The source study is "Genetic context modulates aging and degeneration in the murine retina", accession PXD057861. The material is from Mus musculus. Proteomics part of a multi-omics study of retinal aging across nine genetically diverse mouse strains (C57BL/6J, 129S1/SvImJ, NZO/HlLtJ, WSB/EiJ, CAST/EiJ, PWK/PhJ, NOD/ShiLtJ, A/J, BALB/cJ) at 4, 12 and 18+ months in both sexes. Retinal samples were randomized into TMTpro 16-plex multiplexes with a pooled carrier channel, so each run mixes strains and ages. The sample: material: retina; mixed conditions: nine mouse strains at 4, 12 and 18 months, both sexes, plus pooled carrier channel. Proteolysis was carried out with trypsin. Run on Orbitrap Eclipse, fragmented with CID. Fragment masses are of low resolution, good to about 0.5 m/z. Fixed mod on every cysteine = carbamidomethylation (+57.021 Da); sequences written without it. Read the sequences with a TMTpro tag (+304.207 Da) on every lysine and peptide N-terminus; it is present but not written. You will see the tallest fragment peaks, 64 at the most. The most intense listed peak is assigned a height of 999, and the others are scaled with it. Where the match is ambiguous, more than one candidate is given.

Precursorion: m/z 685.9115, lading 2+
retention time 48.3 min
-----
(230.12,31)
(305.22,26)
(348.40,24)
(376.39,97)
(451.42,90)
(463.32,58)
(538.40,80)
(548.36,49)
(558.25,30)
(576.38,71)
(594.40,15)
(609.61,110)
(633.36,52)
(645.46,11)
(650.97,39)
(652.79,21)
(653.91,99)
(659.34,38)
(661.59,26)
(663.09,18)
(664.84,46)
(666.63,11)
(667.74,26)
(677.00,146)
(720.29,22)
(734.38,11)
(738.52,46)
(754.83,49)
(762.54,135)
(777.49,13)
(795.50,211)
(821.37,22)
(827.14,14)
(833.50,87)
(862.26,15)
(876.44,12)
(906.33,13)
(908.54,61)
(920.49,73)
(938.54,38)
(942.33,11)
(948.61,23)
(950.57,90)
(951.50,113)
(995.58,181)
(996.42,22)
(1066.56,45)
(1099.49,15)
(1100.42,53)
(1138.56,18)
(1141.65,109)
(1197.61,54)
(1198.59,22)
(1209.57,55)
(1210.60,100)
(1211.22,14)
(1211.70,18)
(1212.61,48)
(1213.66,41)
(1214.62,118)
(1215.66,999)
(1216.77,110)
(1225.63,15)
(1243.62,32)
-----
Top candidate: ASLGEASK - 99%
Modified residues: only the fixed ones | Chemical formula: C47[13C]14H105N11[15N]4O19 | Calculated monoisotopic mass: 1369.8062 Da | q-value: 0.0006 | Protein: Spectrin beta chain, non-erythrocytic 1 (Sptbn1, Q62261) | Protein positions: 1056-1063 | Species: Mus musculus | Precursor neutral mass: 1369.808 Da
Explained peaks: [(795.50, "y5"), (995.58, "y7"), (677.00, "prec-H2O(2+)"), (762.54, "b5"), (609.61, "y3"), (376.39, "b1"), (451.42, "y1"), (833.50, "b6"), (538.40, "y2"), (920.49, "b7"), (576.38, "b3"), (908.54, "y6"), (463.32, "b2"), (633.36, "b4"), (548.36, "a3"), (738.52, "y4"), (558.25, "b3-H2O"), (348.40, "a1"), (996.42, "y7 13C"), (777.49, "y5-H2O")]